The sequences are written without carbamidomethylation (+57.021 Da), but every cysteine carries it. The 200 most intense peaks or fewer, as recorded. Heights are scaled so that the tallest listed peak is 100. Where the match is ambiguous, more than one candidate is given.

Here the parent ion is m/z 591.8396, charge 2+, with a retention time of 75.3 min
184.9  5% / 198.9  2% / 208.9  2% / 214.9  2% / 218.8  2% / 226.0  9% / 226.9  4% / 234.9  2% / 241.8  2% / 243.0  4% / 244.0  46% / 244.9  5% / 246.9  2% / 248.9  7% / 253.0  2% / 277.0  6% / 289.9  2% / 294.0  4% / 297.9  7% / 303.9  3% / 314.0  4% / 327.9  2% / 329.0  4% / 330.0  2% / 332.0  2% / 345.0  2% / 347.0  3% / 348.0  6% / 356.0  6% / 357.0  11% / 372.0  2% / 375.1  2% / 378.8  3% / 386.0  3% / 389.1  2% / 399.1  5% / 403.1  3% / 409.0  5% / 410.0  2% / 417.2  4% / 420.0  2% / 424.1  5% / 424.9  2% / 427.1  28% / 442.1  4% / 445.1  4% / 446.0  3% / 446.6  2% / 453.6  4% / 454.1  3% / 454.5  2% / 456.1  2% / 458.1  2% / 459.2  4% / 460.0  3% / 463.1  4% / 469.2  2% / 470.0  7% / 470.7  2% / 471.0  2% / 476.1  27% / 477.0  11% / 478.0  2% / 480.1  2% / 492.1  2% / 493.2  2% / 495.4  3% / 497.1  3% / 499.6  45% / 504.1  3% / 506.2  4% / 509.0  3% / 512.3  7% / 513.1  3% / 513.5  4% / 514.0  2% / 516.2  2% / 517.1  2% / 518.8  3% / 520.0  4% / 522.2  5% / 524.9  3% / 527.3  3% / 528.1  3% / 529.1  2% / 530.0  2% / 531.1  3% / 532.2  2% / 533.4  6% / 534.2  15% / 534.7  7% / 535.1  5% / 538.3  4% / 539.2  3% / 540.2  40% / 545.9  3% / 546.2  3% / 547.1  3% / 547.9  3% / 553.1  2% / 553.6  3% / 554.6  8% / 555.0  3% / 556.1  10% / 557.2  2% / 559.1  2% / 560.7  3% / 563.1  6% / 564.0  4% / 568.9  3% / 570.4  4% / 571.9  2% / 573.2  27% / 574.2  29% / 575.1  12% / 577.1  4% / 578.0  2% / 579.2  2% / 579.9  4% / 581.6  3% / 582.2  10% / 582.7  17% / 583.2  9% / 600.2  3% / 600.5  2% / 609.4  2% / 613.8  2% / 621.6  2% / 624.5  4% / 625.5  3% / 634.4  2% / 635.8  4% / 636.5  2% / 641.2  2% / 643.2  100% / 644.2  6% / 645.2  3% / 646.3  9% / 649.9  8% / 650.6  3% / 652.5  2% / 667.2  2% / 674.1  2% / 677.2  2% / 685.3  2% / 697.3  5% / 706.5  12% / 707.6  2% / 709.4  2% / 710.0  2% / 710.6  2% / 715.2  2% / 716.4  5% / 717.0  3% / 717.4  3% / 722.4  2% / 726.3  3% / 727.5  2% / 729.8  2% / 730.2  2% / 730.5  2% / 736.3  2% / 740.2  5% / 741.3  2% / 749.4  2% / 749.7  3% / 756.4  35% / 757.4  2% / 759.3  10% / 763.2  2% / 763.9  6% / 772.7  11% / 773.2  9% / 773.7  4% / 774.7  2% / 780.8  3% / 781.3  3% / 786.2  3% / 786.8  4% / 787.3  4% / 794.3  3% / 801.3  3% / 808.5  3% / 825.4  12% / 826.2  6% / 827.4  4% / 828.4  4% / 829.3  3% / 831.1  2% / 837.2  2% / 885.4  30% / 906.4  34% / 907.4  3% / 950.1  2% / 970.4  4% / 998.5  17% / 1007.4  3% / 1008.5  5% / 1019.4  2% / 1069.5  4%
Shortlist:
  IALEIPEIER (prob. 0.99)
Chemical formula: C53H91N13O17
Precursor mass error: -0.8 ppm
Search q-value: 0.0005
Neutral mass: 1181.665 Da
Residues whose order the peaks leave open: I8-E9
Fragment matches: 417.2 (y3) | 427.1 (b4) | 499.6 (y8²⁺) | 540.2 (b5) | 546.2 (y4) | 582.7 (p-H2O²⁺) | 643.2 (y5) | 644.2 (y5+i) | 756.4 (y6) | 757.4 (y6+i) | 885.4 (y7) | 998.5 (y8) | 1008.5 (b9) | 1069.5 (y9)

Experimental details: Source organism: Rhizobium cf. leguminosarum. The sample: material: whole cell lysate; treatment: sulfoquinovose. Proteins were subjected to digestion with trypsin. MS/MS on LTQ Orbitrap Elite, fragmentation by CID. Fragment tolerance: 0.5 m/z.